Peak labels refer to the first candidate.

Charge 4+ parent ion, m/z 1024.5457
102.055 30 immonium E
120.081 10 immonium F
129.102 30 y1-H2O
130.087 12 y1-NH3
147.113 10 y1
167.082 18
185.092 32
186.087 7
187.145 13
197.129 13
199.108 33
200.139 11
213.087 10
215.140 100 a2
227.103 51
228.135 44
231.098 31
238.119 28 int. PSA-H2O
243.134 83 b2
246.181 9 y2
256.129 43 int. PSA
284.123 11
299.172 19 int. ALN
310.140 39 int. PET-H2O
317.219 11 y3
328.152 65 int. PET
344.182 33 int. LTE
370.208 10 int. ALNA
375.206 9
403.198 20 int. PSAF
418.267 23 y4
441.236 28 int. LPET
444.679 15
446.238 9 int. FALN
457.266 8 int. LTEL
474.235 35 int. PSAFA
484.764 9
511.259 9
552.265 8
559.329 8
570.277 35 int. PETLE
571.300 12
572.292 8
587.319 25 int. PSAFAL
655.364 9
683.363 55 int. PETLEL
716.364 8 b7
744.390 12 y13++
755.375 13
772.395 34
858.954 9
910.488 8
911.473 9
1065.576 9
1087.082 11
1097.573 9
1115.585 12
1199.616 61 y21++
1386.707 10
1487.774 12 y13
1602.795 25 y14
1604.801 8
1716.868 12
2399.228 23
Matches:
1. IEPSAFALNALTELNLPETLELIDTSSFYKNELTAVK [very likely, 90%]
Modified residues: none; Theoretical neutral mass: 4094.1351 Da; Share of listed intensity explained: 63%; Bonds covered: 9 of 36; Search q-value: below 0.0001

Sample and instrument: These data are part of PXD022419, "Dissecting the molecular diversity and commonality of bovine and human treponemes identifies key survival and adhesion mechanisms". Proteins were digested with trypsin. Measured on Q Exactive.